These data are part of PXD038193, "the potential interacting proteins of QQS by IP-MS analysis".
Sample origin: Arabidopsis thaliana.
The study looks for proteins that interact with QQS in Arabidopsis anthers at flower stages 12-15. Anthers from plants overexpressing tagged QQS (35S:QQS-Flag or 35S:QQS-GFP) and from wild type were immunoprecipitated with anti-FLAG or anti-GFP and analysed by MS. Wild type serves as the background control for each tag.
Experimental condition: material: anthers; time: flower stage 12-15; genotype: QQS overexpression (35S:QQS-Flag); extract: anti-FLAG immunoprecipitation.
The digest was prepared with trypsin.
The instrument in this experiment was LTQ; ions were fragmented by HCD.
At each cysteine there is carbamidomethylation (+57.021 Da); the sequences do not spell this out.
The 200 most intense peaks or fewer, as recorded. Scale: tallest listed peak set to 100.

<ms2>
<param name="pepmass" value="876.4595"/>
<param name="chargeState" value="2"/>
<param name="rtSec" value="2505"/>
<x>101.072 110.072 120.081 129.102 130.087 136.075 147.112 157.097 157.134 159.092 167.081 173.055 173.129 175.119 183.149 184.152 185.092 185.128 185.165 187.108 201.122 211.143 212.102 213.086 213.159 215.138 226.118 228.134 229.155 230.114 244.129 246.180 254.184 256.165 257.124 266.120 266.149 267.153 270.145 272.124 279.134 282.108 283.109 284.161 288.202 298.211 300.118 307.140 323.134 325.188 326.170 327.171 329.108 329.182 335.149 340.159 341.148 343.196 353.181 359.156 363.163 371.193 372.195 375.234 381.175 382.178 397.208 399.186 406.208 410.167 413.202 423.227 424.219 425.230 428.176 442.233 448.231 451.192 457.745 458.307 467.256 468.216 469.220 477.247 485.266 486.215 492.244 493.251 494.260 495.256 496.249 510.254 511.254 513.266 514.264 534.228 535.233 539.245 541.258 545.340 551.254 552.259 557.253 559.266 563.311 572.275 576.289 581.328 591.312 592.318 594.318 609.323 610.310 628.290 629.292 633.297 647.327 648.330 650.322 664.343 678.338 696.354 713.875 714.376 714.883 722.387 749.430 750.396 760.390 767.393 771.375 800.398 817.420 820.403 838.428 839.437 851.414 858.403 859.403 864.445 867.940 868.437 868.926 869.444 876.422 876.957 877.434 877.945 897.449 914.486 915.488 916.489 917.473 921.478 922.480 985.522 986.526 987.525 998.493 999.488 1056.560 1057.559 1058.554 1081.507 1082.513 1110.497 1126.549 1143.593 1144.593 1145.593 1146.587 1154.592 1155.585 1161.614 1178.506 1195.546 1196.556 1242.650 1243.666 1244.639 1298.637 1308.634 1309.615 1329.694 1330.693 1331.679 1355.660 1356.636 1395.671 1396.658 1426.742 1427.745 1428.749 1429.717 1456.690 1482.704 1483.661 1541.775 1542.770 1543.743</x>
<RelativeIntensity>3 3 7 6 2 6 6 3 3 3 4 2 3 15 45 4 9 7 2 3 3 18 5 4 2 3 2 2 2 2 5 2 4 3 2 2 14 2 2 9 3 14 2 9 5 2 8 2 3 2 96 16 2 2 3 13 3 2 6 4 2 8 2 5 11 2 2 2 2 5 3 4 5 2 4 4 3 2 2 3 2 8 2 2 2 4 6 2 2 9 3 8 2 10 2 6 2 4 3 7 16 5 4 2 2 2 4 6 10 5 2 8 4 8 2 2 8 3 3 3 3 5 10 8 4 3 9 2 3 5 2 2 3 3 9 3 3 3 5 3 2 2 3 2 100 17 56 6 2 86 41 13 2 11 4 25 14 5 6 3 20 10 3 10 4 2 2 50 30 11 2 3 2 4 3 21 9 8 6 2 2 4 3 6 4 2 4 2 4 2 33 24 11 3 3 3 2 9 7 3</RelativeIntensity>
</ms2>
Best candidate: PIDPSVSAAPGLAQLCR (0.99)
Calculated monoisotopic mass: 1750.9036 Da | Precursor mass error: +0.5 ppm | Neutral mass: 1750.904 Da | Stretches of unproven order: P1-I2, P10-L12
Fragment matches: b3 = 326.170; y8 = 914.486; y11 = 1143.593; a2 = 183.149; y8 M+1 = 915.488; y14 = 1426.742; y11 M+1 = 1144.593; y9 = 985.522; y14 M+1 = 1427.745; y10 = 1056.560; b2 = 211.143; b3 M+1 = 327.171; y1 = 175.119; DPS-H2O internal = 282.108; y9 M+1 = 986.526; PSV-H2O internal = 266.149; y8 M+2 = 916.489; y11 M+2 = 1145.593; y14 M+2 = 1428.749; b6-H2O = 591.312; PSVSAA internal = 513.266; y14²⁺ = 713.875; y10 M+1 = 1057.559; PSV internal = 284.161; b9 = 838.428; y15 = 1541.775; PS internal = 185.092; y12 = 1242.650; y5 = 647.327; y14²⁺ M+1 = 714.376; PSVS internal = 371.193; DPS internal = 300.118; b5 = 510.254; b6 = 609.323; y15 M+1 = 1542.770; LA internal = 185.128; a6 = 581.328; y13 = 1329.694; b5-H2O = 492.244; b7 = 696.354; b6-H2O M+1 = 592.318; b8 = 767.393; SAA-H2O internal = 212.102; y9 M+2 = 987.525; y13 M+1 = 1330.693; y4 = 576.289; a2 M+1 = 184.152; PS-H2O internal = 167.081; DP internal = 213.086; b4 = 423.227; y14²⁺ M+2 = 714.883; SV internal = 187.108; b9 M+1 = 839.437; y3 = 448.231; y5 M+1 = 648.330; y10 M+2 = 1058.554; y2 = 335.149; IDPS internal = 413.202; PS-CO internal = 157.097; LA-CO internal = 157.134; b7-H2O = 678.338; imm. Q = 101.072; DPSV internal = 399.186; b10-H2O = 917.473; precursor-NH3²⁺ M+1 = 868.437; y11 M+3 = 1146.587; b5 M+1 = 511.254; b5-H2O M+1 = 493.251; PSV-H2O internal M+1 = 267.153; y4-NH3 = 559.266; SAA internal = 230.114; DPS-H2O internal M+1 = 283.109; precursor-NH3²⁺ = 867.940; APG internal = 226.118; PSVS internal M+1 = 372.195; y8²⁺ = 457.745; VSAA internal = 329.182